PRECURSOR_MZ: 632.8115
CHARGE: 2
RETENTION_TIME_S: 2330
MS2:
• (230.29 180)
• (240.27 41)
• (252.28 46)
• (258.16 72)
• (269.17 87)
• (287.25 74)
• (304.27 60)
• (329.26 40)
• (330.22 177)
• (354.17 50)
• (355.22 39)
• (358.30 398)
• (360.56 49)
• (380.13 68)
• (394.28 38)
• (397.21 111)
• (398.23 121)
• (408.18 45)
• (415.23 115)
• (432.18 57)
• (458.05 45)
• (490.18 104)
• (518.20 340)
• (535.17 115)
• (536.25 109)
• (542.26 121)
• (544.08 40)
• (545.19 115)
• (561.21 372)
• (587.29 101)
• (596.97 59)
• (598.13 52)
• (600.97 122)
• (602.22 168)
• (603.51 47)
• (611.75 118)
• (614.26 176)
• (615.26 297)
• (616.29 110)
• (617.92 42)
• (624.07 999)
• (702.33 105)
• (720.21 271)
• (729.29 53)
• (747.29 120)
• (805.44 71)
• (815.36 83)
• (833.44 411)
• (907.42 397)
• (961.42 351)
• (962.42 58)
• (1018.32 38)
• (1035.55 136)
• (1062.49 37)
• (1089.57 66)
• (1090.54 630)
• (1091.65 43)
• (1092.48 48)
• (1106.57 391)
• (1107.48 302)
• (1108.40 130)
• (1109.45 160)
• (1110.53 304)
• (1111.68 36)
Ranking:
1. (+229.16)-QC(+57.02)DSLQER (secure, 99%)
Mods: a TMT 6/10/11-plex tag on the N-terminus and carbamidomethylation on C2 | Molecular formula: C47[13C]4H86N15[15N]O19S | Monoisotopic mass: 1263.6080 Da | Share of listed intensity explained: 56% | Cleavages seen: 6 of 7 | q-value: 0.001 | Protein: Uncharacterized protein (PAPYR_1427, A0ABQ8USX2) | Residues: 787-794 | Organism: Paratrimastix pyriformis | Observed mass: 1263.608 Da
Peak identities:
304.27 → y2
330.22 → a1
358.30 → b1
415.23 → y3-NH3
432.18 → y3
490.18 → a2
518.20 → b2
545.19 → y4
614.26 → y5-H2O
615.26 → b3-H2O or y5-NH3
624.07 → prec-H2O(2+)
702.33 → b4-H2O
720.21 → b4
729.29 → y6-H2O
747.29 → y6
805.44 → a5
815.36 → b5-H2O
833.44 → b5
907.42 → y7
961.42 → b6
962.42 → b6 M+1
1062.49 → a7
1090.54 → b7
1091.65 → b7 M+1

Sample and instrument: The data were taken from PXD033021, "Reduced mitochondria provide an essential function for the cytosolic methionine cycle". Sample source (organism): Paratrimastix pyriformis. Sample conditions: material: cells; tmt channels: differential centrifugation subcellular fractions (LOPIT). The digestion used trypsin. Instrument used: Orbitrap Fusion. Fragmentation used: CID. Low-resolution MS/MS; allow 0.5 m/z on fragment masses.